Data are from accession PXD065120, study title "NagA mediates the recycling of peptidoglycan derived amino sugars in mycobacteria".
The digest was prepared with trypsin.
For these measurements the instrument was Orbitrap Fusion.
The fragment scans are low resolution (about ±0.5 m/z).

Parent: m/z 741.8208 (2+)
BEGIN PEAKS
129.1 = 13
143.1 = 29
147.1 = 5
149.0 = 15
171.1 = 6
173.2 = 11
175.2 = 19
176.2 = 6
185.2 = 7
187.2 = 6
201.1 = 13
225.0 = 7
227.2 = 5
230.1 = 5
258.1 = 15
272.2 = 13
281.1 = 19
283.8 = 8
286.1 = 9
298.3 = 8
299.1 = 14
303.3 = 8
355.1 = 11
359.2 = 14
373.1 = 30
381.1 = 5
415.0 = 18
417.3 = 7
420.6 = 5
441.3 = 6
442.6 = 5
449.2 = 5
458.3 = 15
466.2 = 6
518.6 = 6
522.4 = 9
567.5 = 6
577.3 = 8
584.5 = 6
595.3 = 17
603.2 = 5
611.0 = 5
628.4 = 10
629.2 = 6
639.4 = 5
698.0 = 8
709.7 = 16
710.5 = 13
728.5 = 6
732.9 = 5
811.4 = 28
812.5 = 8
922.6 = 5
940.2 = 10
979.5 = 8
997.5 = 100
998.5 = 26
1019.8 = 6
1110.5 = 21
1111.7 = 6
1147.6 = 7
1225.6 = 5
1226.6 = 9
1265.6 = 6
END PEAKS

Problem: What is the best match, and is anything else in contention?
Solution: AADDIGETDEYQR
Conf.: very high

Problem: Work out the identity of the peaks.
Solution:
b(2) 143.1
y(1) 175.2
a(3) 230.1
b(3) 258.1
y(2)-NH3 286.1
y(2) 303.3
b(4)-H2O 355.1
b(4) 373.1
y(3)-NH3 449.2
a(5) 458.3
y(3) 466.2
y(4)-H2O 577.3
y(4) 595.3
precursor-H2O^2+ 732.9
y(6) 811.4
y(6) M+1 812.5
y(7)-H2O 922.6
y(8)-H2O 979.5
y(8) 997.5
y(8) M+1 998.5
y(9) 1110.5
y(9) M+1 1111.7
y(10) 1225.6

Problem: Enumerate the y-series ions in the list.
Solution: y1, y2, y3, y4, y6, y8, y9 and y10.

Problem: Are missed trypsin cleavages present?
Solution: It has none.

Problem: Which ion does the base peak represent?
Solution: m/z 997.5 is assigned as y(8), that is, the last 8 residues (GETDEYQR), charge 1+.

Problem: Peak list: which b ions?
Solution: b2, b3 and b4.